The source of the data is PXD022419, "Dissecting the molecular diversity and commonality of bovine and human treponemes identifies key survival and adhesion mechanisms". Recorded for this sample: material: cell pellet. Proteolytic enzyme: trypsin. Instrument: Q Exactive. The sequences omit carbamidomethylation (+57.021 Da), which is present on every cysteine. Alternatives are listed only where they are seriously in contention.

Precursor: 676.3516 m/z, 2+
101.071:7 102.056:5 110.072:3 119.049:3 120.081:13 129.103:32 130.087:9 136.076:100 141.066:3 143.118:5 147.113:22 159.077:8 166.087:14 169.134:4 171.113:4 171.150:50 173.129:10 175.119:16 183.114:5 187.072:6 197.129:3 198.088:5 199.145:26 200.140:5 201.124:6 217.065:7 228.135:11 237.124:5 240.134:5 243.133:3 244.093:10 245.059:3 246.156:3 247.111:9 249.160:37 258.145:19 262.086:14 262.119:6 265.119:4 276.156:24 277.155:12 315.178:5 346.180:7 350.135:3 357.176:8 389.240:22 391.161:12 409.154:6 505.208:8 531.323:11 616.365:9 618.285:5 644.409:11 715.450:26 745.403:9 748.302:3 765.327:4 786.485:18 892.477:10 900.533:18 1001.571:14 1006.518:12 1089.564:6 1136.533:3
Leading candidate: VVM(ox)NFENIIEK
ID confidence: 0.99
PTMs: oxidation on M3 | Theoretical neutral mass: 1350.6853 Da | Precursor error: +2.4 ppm | Share of listed intensity explained: 41%
Identified fragments: 102.056 -> immonium E | 120.081 -> immonium F | 129.103 -> y1-H2O | 130.087 -> y1-NH3 | 147.113 -> y1 | 171.150 -> a2 | 199.145 -> b2 | 258.145 -> y2-H2O | 276.156 -> y2 | 346.180 -> b3 | 357.176 -> int ENI | 389.240 -> y3 | 391.161 -> int NFE | 409.154 -> int M(ox)NF | 505.208 -> int NFEN | 616.365 -> y5 | 745.403 -> y6 | 892.477 -> y7 | 1006.518 -> y8 | 1089.564 -> y9-CH4SO | 1136.533 -> y9-NH3